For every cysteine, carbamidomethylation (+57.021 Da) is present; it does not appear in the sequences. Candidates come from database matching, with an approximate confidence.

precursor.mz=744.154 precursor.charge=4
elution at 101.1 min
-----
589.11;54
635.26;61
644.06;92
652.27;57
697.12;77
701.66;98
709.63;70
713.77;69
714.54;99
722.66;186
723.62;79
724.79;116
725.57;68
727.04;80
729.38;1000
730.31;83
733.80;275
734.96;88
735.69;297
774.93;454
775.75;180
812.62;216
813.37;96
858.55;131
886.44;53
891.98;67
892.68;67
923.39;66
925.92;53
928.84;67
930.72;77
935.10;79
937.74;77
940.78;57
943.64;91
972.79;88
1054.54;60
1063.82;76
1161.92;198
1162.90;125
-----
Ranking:
  [Carbamyl]-QETHLPVFVDVTHSTGRRDLLLPTAK - 30%
Peak identities:
  714.54 y13++
  940.78 y17++
  1063.82 y19++ +FV
  1161.92 y21++ +PV
  774.93 y21+++
  812.62 y22+++ +L
  858.55 y23+++ +H
  652.27 b5
  635.26 b5-NH3

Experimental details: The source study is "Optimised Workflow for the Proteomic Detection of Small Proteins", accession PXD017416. The analysed material came from Bacillus subtilis subsp. subtilis str. 168. Sample details: strain: 168 trp+; material: cells; extract: Lys-C digest; method: LTQ Orbitrap Elite, CID. Note that fragmentation was by CID. Fragment tolerance: 0.5 m/z.